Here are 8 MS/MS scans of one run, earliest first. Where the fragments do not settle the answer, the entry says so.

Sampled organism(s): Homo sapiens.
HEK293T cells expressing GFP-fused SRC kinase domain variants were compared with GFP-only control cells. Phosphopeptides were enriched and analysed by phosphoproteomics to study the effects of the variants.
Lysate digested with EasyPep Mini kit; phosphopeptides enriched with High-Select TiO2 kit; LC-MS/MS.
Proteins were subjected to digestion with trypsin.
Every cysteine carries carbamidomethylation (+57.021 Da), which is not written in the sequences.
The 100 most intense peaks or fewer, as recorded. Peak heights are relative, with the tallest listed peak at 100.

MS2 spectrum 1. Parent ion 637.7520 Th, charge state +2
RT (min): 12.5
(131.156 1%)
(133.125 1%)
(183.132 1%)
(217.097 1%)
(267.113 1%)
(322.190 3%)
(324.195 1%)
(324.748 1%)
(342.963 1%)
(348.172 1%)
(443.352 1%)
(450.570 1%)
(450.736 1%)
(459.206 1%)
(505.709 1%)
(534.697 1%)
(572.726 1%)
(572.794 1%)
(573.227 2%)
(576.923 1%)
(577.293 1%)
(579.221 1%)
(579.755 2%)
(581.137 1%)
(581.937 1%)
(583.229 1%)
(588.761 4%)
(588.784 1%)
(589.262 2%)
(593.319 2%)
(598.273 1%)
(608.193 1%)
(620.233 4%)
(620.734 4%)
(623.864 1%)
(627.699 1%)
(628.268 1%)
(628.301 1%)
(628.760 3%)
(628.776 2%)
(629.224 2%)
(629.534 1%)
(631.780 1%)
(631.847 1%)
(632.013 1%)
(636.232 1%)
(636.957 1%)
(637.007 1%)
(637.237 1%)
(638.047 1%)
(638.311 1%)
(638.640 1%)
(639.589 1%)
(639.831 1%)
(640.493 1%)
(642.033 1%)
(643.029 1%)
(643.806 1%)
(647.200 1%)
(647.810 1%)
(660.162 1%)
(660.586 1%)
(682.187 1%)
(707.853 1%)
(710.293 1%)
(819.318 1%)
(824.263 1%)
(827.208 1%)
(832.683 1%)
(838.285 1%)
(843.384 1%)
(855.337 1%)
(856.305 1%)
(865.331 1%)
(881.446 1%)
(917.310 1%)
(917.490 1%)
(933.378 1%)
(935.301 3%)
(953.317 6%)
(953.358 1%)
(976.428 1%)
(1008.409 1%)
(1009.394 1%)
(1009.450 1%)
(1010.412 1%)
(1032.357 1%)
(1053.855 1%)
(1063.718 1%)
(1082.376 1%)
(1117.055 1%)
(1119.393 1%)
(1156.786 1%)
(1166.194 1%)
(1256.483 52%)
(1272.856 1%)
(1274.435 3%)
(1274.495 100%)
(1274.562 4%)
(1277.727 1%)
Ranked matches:
1. EHGY(+79.97)DRDFR	high
Mass error: +1.4 ppm; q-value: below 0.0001
Annotation:
1274.495  p
953.317  b_7
588.761  p-H3PO4^2
322.190  y_2
628.760  p-H2O^2
935.301  b_7-H2O
589.262  p-H3PO4^2 iso1
593.319  y_4
573.227  y_8^2
1008.409  y_7
267.113  b_2
682.187  b_5
838.285  b_6
933.378  y_6-H2O
1082.376  b_8-H2O

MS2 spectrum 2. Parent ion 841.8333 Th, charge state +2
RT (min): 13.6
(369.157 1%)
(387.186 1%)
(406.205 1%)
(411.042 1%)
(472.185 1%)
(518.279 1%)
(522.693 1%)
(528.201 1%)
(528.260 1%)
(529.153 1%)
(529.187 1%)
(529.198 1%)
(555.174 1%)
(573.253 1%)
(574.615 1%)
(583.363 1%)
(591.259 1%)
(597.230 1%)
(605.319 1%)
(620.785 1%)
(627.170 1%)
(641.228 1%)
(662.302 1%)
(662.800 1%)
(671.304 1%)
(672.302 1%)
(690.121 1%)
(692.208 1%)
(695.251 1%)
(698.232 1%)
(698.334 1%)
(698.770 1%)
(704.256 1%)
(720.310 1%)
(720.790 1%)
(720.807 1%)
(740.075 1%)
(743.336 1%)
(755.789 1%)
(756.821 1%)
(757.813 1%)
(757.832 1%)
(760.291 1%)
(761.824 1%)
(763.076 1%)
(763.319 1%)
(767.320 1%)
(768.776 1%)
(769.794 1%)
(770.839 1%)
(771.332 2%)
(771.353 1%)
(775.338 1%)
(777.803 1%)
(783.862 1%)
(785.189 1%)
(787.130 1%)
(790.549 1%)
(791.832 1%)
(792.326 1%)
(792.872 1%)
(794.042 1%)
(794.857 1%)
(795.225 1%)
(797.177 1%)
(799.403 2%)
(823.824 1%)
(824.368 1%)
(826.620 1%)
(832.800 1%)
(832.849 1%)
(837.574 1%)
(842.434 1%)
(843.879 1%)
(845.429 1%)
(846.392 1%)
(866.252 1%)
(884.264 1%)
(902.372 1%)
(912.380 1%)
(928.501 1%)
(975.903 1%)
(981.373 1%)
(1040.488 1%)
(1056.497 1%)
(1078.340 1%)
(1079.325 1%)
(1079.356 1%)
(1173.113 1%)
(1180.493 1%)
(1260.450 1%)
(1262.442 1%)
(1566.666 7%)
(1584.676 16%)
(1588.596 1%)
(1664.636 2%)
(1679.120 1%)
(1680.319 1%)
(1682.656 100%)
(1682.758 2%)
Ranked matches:
1. AGDTS(+79.97)DQEGHSLEEK	low
2. AGDT(+79.97)SDQEGHSLEEK	very low
Same sequence; the site is what is uncertain.
Annotation, taking the likeliest candidate:
1682.656  p
799.403  y_7
605.319  y_5
777.803  y_13^2
884.264  b_8
627.170  b_6
518.279  y_4
1078.340  b_10
704.256  b_13^2
1056.497  y_9
695.251  b_13-H2O^2
620.785  y_11-H3PO4^2
866.252  b_8-H2O
529.187  b_6-H3PO4
387.186  y_3-H2O
671.304  y_12-H3PO4^2
768.776  b_14^2
1180.493  b_12-H3PO4
1260.450  b_12-H2O

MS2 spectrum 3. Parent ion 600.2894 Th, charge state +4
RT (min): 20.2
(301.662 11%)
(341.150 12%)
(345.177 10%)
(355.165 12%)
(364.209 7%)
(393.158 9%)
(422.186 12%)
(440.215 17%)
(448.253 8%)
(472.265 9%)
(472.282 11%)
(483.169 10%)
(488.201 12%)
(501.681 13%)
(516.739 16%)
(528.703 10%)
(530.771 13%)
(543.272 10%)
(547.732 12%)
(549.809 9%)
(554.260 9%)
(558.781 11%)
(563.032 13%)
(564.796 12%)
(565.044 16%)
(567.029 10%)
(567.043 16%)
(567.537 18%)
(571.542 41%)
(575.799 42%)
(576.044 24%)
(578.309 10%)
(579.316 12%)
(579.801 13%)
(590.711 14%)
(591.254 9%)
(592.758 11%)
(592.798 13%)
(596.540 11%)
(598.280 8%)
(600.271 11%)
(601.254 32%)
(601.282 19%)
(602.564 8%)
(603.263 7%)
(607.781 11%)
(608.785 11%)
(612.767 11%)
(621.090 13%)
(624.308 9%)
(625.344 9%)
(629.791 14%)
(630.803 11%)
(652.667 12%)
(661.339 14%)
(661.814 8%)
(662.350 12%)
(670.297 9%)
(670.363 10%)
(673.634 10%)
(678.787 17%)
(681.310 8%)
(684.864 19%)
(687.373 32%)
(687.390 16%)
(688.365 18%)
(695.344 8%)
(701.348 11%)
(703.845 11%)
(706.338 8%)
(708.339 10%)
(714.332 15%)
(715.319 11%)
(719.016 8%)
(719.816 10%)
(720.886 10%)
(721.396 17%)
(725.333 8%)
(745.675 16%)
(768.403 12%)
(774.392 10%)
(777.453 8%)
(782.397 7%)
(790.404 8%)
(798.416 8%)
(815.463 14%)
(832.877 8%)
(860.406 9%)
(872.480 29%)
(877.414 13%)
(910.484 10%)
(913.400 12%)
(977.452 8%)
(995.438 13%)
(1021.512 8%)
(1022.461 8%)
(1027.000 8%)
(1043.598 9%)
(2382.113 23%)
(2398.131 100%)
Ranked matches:
1. KESKEEETS(+79.97)IDVAGKPNEVTK	high
2. KESKEEET(+79.97)SIDVAGKPNEVTK	very low
Same sequence; the site is what is uncertain.
Mass error: -1.1 ppm
Annotation, taking the likeliest candidate:
2398.131  p
575.799  p-H3PO4^4
687.373  y_6
872.480  y_8
678.787  b_11^2
440.215  internal-PNEV
714.332  y_19^3
629.791  b_11-H3PO4^2
815.463  y_7
422.186  b_7-NH3^2
579.316  y_11^2
301.662  b_5^2
612.767  b_10-NH3^2
719.816  b_12-NH3^2
345.177  b_3
720.886  y_14-H3PO4^2
670.363  y_13-H3PO4^2
860.406  b_7
472.265  y_9^2
1027.000  b_19-H3PO4^2

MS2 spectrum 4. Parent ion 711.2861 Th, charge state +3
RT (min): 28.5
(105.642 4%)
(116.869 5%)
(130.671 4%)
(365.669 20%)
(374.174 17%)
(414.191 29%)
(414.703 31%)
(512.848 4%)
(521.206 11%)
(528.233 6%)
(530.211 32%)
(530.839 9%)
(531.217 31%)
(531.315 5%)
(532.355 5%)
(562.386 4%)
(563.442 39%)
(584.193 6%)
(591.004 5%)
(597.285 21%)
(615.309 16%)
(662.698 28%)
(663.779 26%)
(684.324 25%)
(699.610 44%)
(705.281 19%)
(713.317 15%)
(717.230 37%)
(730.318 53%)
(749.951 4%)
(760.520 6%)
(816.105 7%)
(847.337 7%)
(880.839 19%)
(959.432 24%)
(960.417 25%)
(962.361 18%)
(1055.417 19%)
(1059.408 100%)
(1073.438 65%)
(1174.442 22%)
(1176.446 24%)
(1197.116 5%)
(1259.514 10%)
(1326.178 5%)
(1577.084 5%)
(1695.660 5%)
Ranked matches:
1. KDEELDPMDPSSY(+79.97)SDAPR	high
Mass error: -4.1 ppm
Annotation:
1059.408  y_9
1073.438  b_9
730.318  b_6
530.211  y_9^2
414.191  b_7^2
663.779  b_12-H2O^2
1174.442  y_10
597.285  b_5-H2O
365.669  b_6^2
705.281  p-H2O^3
1055.417  b_9-H2O
962.361  y_8
615.309  b_5
521.206  y_9-H2O^2
528.233  y_5-NH3

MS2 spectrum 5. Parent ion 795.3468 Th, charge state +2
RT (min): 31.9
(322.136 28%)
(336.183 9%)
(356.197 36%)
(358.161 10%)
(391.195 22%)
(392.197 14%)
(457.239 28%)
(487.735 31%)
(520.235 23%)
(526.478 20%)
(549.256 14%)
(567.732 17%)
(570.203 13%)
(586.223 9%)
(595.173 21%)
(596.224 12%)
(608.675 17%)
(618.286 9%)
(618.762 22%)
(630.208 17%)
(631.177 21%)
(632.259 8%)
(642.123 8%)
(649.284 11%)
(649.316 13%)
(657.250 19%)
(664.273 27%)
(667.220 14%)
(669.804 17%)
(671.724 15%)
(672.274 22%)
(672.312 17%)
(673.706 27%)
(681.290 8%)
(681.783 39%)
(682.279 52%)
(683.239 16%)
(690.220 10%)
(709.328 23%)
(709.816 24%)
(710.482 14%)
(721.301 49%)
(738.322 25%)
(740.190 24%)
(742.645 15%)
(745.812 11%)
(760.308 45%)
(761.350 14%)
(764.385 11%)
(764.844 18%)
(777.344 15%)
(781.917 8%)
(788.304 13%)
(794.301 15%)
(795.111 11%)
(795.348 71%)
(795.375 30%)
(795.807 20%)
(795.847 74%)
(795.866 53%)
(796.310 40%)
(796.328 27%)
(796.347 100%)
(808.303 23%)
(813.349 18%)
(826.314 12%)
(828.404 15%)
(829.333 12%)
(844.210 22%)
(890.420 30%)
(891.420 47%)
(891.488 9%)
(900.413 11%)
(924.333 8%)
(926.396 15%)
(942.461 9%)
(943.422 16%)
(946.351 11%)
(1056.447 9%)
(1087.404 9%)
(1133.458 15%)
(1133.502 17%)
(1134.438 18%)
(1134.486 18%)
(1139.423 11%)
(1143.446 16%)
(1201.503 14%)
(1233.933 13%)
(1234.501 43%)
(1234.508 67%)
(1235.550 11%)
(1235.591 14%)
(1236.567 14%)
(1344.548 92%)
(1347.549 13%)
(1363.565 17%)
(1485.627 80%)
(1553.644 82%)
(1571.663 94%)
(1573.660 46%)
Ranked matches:
1. NLQTY(+79.97)LQEEDTR	very high
Mass error: +1.3 ppm; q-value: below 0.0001
Annotation:
1344.548  y_10-H2O
795.847  p^2 iso1
795.348  p^2
682.279  y_10^2 iso1
760.308  y_6-NH3
1234.501  y_9
681.783  y_10^2
356.197  b_3
890.420  y_7
457.239  b_4
738.322  y_11^2
520.235  y_4
391.195  y_3
813.349  b_6
683.239  b_5-NH3
777.344  y_6
1133.458  y_8
649.284  y_5
632.259  y_5-NH3

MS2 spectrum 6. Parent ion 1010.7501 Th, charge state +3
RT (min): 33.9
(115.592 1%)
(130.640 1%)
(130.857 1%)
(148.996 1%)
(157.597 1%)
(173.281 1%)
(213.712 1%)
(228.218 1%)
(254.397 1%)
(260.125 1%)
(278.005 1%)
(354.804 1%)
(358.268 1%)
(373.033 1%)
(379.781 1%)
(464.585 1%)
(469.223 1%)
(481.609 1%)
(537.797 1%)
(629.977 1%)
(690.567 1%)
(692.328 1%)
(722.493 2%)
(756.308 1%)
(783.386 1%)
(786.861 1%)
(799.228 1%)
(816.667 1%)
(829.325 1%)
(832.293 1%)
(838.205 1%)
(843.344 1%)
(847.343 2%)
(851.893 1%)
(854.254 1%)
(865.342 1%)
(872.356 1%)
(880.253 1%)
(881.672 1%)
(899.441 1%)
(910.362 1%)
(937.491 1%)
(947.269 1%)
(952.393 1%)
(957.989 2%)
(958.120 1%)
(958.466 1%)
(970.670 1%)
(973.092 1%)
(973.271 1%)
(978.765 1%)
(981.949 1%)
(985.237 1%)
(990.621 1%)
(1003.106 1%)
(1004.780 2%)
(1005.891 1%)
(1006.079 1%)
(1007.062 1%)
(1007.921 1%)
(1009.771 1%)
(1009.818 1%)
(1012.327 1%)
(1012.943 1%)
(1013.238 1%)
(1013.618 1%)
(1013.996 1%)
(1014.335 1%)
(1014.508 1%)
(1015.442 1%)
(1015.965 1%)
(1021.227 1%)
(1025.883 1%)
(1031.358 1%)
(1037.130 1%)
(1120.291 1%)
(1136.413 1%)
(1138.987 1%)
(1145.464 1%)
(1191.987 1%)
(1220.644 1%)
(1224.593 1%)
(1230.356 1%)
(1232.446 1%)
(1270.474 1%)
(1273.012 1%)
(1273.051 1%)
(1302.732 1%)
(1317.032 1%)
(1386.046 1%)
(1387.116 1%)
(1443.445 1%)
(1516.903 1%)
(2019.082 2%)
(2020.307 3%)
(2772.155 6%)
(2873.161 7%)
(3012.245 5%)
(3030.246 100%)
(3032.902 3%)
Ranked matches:
1. SATPEPVTDNRDVEDMELS(+79.97)DVEDDGSK	very low
2. SATPEPVTDNRDVEDMELSDVEDDGS(+79.97)K	very low
Same sequence; the site is what is uncertain.
Annotation, taking the likeliest candidate:
3030.246  p
847.343  y_8-NH3
783.386  b_8
1273.012  y_22^2
260.125  b_3
1031.358  y_9
1386.046  y_24^2
865.342  y_15-H2O^2

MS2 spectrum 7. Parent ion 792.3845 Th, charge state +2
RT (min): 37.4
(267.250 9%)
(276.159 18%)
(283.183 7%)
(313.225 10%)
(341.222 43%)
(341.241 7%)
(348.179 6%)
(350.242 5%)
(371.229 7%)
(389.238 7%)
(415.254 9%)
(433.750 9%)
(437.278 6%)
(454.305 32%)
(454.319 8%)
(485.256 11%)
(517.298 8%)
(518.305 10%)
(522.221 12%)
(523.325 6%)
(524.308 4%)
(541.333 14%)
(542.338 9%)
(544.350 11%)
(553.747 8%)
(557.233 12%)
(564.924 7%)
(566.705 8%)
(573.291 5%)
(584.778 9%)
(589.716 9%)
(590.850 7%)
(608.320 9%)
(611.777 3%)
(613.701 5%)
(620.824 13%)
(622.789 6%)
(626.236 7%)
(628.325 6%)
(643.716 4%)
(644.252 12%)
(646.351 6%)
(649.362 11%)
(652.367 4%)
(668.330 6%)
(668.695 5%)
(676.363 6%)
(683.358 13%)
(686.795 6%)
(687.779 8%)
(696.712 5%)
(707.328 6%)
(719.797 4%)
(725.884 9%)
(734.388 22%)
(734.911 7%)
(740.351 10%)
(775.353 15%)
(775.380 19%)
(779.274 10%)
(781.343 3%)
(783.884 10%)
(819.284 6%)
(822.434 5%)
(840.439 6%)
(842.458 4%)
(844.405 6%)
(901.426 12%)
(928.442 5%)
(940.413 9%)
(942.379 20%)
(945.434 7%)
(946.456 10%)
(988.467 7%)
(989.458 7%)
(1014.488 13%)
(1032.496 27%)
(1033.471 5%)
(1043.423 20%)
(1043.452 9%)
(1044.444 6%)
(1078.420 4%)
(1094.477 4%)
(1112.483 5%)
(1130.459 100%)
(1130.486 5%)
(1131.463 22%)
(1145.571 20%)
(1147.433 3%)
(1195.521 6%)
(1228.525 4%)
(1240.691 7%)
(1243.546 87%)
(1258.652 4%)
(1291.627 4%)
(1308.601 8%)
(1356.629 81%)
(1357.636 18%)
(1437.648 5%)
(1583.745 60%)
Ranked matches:
1. NLLLSTS(+79.97)EEQIEK	very high
Mass error: +3.4 ppm; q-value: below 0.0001
Annotation:
1130.459  y_9
1243.546  y_10
1356.629  y_11
1583.745  p
341.222  b_3
454.305  b_4
1032.496  y_9-H3PO4
1131.463  y_9 iso1
1145.571  y_10-H3PO4
942.379  y_7
1043.423  y_8
775.380  y_6
1357.636  y_11 iso1
276.159  y_2
541.333  b_5
522.221  y_8^2
313.225  a_3
542.338  b_5 iso1
415.254  internal-LLST
517.298  y_4
1308.601  b_11
389.238  y_3
371.229  y_3-H2O
628.325  y_5-H2O
844.405  y_7-H3PO4
523.325  b_5-H2O
1195.521  b_10
437.278  b_4-NH3
840.439  b_8-H3PO4
573.291  y_10-H3PO4^2
1437.648  b_12
524.308  b_5-NH3
1258.652  y_11-H3PO4

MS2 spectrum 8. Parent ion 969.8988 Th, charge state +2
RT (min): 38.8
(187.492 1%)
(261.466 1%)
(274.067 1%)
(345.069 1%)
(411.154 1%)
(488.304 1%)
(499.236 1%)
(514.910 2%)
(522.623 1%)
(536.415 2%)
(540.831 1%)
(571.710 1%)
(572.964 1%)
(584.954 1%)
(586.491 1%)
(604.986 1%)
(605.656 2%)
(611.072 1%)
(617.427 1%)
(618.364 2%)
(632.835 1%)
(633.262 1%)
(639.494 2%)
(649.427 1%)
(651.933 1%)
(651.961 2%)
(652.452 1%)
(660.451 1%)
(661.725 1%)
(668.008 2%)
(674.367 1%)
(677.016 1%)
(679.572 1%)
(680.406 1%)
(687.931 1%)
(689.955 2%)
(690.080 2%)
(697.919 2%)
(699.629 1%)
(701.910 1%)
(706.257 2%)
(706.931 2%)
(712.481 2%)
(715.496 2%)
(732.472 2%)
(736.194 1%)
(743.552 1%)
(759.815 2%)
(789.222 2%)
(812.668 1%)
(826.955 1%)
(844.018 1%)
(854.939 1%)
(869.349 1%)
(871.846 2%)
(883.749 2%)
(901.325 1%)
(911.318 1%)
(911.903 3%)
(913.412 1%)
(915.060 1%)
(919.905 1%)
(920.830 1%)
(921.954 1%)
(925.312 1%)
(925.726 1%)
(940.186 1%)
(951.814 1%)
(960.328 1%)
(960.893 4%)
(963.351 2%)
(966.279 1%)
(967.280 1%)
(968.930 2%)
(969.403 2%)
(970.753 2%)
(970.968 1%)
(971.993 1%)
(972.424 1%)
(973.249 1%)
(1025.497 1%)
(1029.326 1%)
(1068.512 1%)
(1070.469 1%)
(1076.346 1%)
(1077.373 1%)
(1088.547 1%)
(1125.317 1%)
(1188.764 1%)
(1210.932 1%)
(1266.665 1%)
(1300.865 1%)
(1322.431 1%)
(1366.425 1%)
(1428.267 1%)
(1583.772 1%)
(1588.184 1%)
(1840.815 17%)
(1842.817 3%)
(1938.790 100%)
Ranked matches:
1. RSS(+79.97)WSS(+79.97)DEGIGEVLEK	very low
2. RS(+79.97)SWSS(+79.97)DEGIGEVLEK	very low
3. RSSWS(+79.97)S(+79.97)DEGIGEVLEK	very low
4. RSS(+79.97)WS(+79.97)SDEGIGEVLEK	very low
Same sequence; the site is what is uncertain.
Annotation, taking the likeliest candidate:
1938.790  p
960.893  p-H2O^2
1088.547  y_10
661.725  b_11^2
1322.431  b_11
499.236  b_4-H3PO4
674.367  y_6
488.304  y_4
966.279  b_7